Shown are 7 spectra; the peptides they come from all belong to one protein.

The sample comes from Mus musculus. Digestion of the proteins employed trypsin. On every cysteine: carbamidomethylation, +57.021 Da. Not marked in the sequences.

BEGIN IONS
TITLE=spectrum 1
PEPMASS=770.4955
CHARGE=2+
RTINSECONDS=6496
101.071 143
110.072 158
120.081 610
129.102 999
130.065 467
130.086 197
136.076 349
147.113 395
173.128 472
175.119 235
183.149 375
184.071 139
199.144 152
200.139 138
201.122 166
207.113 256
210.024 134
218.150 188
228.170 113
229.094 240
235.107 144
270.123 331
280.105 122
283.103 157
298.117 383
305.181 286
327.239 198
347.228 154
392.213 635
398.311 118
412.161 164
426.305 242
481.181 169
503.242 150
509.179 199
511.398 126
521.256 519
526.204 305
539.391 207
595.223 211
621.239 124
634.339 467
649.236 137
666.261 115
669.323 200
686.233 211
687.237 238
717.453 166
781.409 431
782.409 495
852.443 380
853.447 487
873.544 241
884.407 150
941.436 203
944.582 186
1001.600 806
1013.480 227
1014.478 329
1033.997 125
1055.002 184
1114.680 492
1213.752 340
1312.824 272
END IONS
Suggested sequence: KVVVIGAGVSGLISLK - confident, 99%
Ion assignments:
147.113 y1
347.228 y3
717.453 y7
873.544 y9
944.582 y10
1001.600 y11
1114.680 y12
1213.752 y13
1312.824 y14
228.170 b2
327.239 b3
426.305 b4
539.391 b5
129.102 y1-H2O
130.086 y1-NH3
398.311 a4
511.398 a5

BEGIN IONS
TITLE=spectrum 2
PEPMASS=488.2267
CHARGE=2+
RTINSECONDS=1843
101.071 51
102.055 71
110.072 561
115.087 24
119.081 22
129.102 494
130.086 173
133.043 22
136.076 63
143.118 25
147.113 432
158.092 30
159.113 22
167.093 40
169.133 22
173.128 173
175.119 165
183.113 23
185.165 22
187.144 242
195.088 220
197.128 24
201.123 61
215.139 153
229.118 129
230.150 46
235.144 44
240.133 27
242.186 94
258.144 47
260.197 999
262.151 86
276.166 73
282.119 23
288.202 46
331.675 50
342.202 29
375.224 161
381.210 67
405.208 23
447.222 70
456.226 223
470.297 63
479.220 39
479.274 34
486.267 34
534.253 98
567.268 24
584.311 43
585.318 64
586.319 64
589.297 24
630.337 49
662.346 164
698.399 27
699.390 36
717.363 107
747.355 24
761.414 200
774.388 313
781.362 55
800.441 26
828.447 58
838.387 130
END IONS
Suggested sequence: HGSWVM(ox)SR - confident, 99%
Ion assignments:
175.119 y1
262.151 y2
781.362 y6
838.387 y7
195.088 b2
282.119 b3
567.268 b5
158.092 y1-NH3
630.337 y5-CH4SO
717.363 y6-CH4SO
774.388 y7-CH4SO
167.093 a2
456.226 parent-CH4SO 2+
479.220 parent-H2O 2+
110.072 Imm-H

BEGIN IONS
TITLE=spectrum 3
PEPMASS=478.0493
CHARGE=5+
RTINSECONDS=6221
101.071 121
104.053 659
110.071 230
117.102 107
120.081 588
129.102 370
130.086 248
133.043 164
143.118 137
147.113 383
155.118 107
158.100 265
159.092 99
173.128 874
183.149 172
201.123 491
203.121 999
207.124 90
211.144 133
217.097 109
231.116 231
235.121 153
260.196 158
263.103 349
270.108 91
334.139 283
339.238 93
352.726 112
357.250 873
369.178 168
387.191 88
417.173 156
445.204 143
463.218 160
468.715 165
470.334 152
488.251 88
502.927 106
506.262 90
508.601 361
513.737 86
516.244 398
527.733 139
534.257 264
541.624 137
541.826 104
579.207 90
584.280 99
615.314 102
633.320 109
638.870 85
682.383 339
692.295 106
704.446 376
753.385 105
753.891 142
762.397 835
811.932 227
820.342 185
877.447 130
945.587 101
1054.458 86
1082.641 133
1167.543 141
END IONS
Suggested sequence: TVFDAVMVCSGHHIQPHLPLK - confident, 99%
Ion assignments:
147.113 y1
260.196 y2
357.250 y3
470.334 y4
704.446 y6
352.726 y6 2+
945.587 y8
1082.641 y9
541.826 y9 2+
638.870 y11 2+
682.383 y12 2+
762.397 y13 2+
508.601 y13 3+
811.932 y14 2+
541.624 y14 3+
877.447 y15 2+
201.123 b2
463.218 b4
534.257 b5
633.320 b6
129.102 y1-H2O
130.086 y1-NH3
339.238 y3-H2O
753.891 y13-NH3 2+
445.204 b4-H2O
516.244 b5-H2O
615.314 b6-H2O
173.128 a2
506.262 a5
183.149 int LP-CO
203.121 int VM-CO
207.124 int PH-CO
211.144 int LP
231.116 int VM
235.121 int PH
263.103 int FD
334.139 int FDA
101.071 Imm-Q
104.053 Imm-M
110.071 Imm-H
120.081 Imm-F
133.043 Imm-C(cam)

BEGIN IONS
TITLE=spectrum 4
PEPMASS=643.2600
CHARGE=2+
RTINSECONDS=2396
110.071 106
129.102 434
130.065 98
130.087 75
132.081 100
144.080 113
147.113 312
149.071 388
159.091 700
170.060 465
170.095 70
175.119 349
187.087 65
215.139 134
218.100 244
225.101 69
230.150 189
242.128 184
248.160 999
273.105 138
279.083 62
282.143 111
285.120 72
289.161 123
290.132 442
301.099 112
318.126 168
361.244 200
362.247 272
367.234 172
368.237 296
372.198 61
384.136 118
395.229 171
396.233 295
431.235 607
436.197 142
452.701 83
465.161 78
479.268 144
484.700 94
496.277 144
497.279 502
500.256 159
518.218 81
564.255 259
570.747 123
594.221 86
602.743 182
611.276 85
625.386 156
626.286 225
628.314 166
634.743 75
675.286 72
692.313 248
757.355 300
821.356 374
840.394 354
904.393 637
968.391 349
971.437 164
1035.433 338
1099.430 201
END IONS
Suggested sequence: WMM(ox)EQQM(ox)NR - confident, 99%
Ion assignments:
175.119 y1
289.161 y2
436.197 y3
564.255 y4
692.313 y5
821.356 y6
968.391 y7
484.700 y7 2+
1099.430 y8
318.126 b2
465.161 b3
372.198 y3-CH4SO
500.256 y4-CH4SO
628.314 y5-CH4SO
675.286 y5-NH3
757.355 y6-CH4SO
904.393 y7-CH4SO
452.701 y7-CH4SO 2+
1035.433 y8-CH4SO
290.132 a2
634.743 parent-NH3 2+
159.091 Imm-W

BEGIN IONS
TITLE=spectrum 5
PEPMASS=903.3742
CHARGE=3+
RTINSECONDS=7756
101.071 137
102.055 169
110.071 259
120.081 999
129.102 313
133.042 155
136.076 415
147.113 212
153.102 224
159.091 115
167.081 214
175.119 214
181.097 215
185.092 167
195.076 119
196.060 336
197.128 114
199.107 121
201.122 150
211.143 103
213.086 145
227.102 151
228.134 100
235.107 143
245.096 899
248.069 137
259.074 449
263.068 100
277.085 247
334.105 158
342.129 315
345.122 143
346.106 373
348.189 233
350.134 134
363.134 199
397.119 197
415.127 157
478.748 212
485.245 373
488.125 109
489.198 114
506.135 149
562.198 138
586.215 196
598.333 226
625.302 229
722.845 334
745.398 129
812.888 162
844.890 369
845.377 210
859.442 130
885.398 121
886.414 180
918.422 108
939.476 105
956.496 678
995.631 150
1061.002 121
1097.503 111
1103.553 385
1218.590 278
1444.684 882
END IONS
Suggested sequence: EM(ox)SCFSDFPM(ox)PEDFPNFLHNSK - confident, 99%
Ion assignments:
147.113 y1
348.189 y3
485.245 y4
598.333 y5
745.398 y6
859.442 y7
956.496 y8
478.748 y8 2+
1103.553 y9
1218.590 y10
1444.684 y12
722.845 y12 2+
844.890 y14 2+
918.422 y15 2+
277.085 b2
129.102 y1-H2O
939.476 y8-NH3
812.888 y14-CH4SO 2+
213.086 b2-CH4SO
259.074 b2-H2O
346.106 b3-H2O
506.135 b4-H2O
102.055 a1
199.107 int PE-CO
227.102 int PE
235.107 int FS
245.096 int PM(ox)
248.069 int SC
342.129 int PED
350.134 int FSD
489.198 int PEDF
586.215 int PM(ox)PED
110.071 Imm-H
120.081 Imm-F
133.042 Imm-C(cam)

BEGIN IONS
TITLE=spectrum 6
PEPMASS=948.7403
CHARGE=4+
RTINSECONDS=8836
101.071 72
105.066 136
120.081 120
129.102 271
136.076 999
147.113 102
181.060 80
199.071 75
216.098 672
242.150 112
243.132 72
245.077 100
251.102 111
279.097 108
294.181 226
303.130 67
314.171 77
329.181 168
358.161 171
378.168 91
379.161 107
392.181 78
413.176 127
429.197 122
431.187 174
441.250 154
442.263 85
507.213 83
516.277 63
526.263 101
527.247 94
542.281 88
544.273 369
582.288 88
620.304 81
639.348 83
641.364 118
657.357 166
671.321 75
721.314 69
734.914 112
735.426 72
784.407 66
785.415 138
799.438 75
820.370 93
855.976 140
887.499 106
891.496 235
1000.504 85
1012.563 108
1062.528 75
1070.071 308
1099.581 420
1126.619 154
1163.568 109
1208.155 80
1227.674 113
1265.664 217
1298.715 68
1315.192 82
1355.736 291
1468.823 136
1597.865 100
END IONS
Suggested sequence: SQSQILQTNYVDYLDELALEIGAKPDFVSLFFK - confident, 99%
Ion assignments:
147.113 y1
294.181 y2
441.250 y3
641.364 y5
887.499 y7
1099.581 y9
1227.674 y10
1298.715 y11
1355.736 y12
1468.823 y13
734.914 y13 2+
1597.865 y14
799.438 y14 2+
855.976 y15 2+
891.496 y16 2+
1012.563 y18 2+
1070.071 y19 2+
1126.619 y20 2+
1208.155 y21 2+
1265.664 y22 2+
1315.192 y23 2+
216.098 b2
303.130 b3
431.187 b4
544.273 b5
657.357 b6
785.415 b7
1000.504 b9
1163.568 b10
129.102 y1-H2O
199.071 b2-NH3
413.176 b4-H2O
526.263 b5-H2O
527.247 b5-NH3
639.348 b6-H2O
516.277 a5
242.150 int QI
243.132 int EL
245.077 int DE
251.102 int DY-CO
279.097 int DY
314.171 int ELA
329.181 int SQI
358.161 int LDE
378.168 int YVD
379.161 int TNY
392.181 int DYL
429.197 int DELA
442.263 int SQIL
101.071 Imm-Q
120.081 Imm-F
136.076 Imm-Y

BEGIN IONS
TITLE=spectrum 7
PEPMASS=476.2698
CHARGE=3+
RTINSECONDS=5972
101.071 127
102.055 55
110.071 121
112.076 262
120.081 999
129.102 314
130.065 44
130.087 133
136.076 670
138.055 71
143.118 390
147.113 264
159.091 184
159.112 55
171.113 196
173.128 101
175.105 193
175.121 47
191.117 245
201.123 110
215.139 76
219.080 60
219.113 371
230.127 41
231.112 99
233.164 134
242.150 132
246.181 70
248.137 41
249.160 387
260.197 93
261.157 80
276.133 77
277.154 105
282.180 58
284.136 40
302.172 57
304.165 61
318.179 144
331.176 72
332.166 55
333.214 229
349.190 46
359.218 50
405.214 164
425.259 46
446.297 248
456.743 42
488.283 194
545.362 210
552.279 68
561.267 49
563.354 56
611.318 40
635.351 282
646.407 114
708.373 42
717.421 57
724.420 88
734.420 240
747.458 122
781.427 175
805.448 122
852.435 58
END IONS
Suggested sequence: YIQFQTTVISVK - confident, 99%
Ion assignments:
147.113 y1
246.181 y2
333.214 y3
446.297 y4
545.362 y5
646.407 y6
747.458 y7
277.154 b2
405.214 b3
552.279 b4
129.102 y1-H2O
130.087 y1-NH3
215.139 y4-NH3 2+
249.160 a2
173.128 int TV-CO
201.123 int TV
242.150 int IQ
248.137 int QF-CO
276.133 int QF
302.172 int TTV
101.071 Imm-Q
120.081 Imm-F
136.076 Imm-Y
Likely also present: FAVFGLGNK, charge 2, m/z 476.77; its peaks: b2 219.113, y2 261.157, b3 318.179, y5 488.283, b6 635.351, y7 734.420

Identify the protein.
Dimethylaniline monooxygenase [N-oxide-forming] 2 (Fmo2, Q8K2I3).

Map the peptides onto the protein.
KVVVIGAGVSGLISLK (4-19), EMSCFSDFPMPEDFPNFLHNSK (65-86), YIQFQTTVISVK (103-114), TVFDAVMVCSGHHIQPHLPLK (138-158), HGSWVMSR (216-223), WMMEQQMNR (254-262), SQSQILQTNYVDYLDELALEIGAKPDFVSLFFK (423-455).

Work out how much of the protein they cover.
Coverage = 121/535 residues = 23%.